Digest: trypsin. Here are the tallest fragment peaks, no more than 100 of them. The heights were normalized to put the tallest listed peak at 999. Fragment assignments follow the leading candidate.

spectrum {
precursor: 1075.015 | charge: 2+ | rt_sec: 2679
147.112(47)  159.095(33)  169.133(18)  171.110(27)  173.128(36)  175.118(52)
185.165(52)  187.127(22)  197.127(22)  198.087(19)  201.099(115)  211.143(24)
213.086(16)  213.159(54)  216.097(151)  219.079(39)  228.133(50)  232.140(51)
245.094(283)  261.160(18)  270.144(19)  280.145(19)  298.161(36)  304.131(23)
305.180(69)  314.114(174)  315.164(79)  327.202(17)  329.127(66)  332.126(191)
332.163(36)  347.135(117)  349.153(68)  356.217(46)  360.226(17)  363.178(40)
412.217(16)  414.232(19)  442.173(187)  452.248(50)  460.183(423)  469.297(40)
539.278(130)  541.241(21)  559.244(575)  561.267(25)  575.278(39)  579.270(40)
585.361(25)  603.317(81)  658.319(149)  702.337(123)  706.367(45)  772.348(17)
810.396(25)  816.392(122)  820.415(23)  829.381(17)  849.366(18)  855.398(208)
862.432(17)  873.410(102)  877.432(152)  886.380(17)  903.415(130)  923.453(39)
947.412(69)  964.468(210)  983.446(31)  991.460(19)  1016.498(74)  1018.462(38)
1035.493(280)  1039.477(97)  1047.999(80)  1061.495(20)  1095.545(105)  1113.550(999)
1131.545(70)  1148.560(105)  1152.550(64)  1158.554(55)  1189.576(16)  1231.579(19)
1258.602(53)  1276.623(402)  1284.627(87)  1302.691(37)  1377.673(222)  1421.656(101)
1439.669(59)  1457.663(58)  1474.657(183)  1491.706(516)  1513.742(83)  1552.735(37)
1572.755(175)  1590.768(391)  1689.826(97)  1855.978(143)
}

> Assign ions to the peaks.
147.112: y1, 305.180: y3, 452.248: y4, 539.278: y5, 702.337: y6, 816.392: y7, 903.415: y8, 1016.498: y9, 1113.550: y10, 1276.623: y11, 1377.673: y12, 1491.706: y13, 1590.768: y14, 1689.826: y15, 245.094: b2, 332.126: b3, 460.183: b4, 658.319: b6, 873.410: b8, 886.380: y8-NH3, 1095.545: y10-H2O, 1258.602: y11-H2O, 1572.755: y14-H2O, 314.114: b3-H2O, 442.173: b4-H2O, 541.241: b5-H2O, 855.398: b8-H2O, 1018.462: b9-H2O, 304.131: a3, 198.087: SQ-H2O internal, 211.143: PL internal, 216.097: SQ internal, 219.079: MS internal, 228.133: QV internal, 315.164: SQV internal, 327.202: QVV internal, 329.127: MSQ-H2O internal, 347.135: MSQ internal, 412.217: PLSN internal, 414.232: SQVV internal, 575.278: PLSNY internal

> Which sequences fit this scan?
(ac)-AMSQVVNTYPLSNYSFGTK, probability 0.99

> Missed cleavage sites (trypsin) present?
It has none.

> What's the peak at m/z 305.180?
At m/z 305.180 the ion is y3, which denotes the last 3 residues (GTK), charge 1+.